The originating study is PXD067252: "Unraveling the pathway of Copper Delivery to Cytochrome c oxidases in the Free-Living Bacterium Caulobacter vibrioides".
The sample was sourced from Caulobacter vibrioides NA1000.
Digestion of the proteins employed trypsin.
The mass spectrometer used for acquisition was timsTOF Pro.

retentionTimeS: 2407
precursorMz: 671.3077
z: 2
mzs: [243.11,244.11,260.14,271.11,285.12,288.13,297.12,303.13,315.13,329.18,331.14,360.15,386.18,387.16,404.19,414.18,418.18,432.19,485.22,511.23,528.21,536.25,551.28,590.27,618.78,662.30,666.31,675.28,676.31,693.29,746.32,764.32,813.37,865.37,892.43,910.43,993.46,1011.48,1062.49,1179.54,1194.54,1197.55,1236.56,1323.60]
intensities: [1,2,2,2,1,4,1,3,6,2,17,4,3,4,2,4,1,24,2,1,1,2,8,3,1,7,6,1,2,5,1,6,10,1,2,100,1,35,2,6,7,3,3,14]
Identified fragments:
y(5) 551.28
y(6) +D 666.31
y(7) +F 813.37
y(8) +P 910.43
y(9) +T 1011.48
y(10) +W 1197.55
b(3) +SGW 331.14
b(4) +T 432.19
b(6) +PF 676.31
y(3)-H2O 329.18
y(8)-H2O 892.43
y(9)-H2O 993.46
y(10)-H2O 1179.54
y(10)-H2O²⁺ 590.27
y(11)-H2O 1236.56
y(11)-H2O²⁺ 618.78
b(4)-H2O 414.18
b(5)-H2O 511.23
a(4) 404.19
p-H2O²⁺ 662.30
GW internal 244.11
WT-CO internal 260.14
WT internal 288.13
PFD internal 360.15
PFDGFE internal 693.29
Top candidate: SGWTPFDGFEAK
Certainty: 99%
Modifications: none; Formula: C63H84N14O19; Theoretical neutral mass: 1340.6037 Da; Mass error: -2.1 ppm; Explained intensity: 81%; Protein: Dihydroorotase (CCNA_00392, A0A0H3C5S1); Species: Caulobacter vibrioides